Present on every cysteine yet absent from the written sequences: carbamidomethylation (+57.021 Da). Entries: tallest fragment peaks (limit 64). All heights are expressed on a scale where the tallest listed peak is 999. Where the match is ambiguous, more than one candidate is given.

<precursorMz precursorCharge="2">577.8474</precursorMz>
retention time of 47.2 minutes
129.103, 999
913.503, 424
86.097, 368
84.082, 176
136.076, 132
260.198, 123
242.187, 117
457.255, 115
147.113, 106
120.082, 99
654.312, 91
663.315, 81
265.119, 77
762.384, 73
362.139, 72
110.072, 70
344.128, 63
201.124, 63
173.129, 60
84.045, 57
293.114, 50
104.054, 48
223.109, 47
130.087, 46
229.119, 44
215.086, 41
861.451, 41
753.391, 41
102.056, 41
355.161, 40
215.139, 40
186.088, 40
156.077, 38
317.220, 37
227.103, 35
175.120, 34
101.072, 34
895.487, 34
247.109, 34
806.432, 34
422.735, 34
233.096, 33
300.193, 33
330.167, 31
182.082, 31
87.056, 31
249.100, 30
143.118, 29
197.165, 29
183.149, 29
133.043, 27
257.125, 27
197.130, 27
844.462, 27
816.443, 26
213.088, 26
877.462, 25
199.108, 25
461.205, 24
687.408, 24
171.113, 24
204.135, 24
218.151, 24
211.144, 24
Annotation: 147.113 -> y1 +K; 260.198 -> y2 +L; 687.408 -> y6; 816.443 -> y7 +E; 913.503 -> y8 +P; 457.255 -> y8^2; 242.187 -> b2 +LK; 895.487 -> b8; 129.103 -> y1-18; 130.087 -> y1-17; 355.161 -> int. PEQ; 654.312 -> int. PEQLAD; 84.045 -> imm. E-18; 84.082 -> imm. K-17; 86.097 -> imm. L/I; 101.072 -> imm. Q; 102.056 -> imm. E
Peptide: LKPEQLADLK
Confidence: 98%
Other contenders: none
Formula: C52H91N13O16 | Calculated monoisotopic mass: 1153.6707 Da | Mass error: +8.3 ppm | Bonds covered: 5 of 9 | Precursor neutral mass: 1153.680 Da | Order not fixed by the main ion series: L1-K2, Q5-D8

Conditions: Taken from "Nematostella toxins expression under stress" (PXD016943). Biological source: Nematostella vectensis. Sample conditions: material: whole polyps (3 females pooled); strain: North Carolina population; treatment: control (20 °C, normal conditions). Digestion protease: trypsin. How were the spectra acquired? On Q Exactive, using HCD.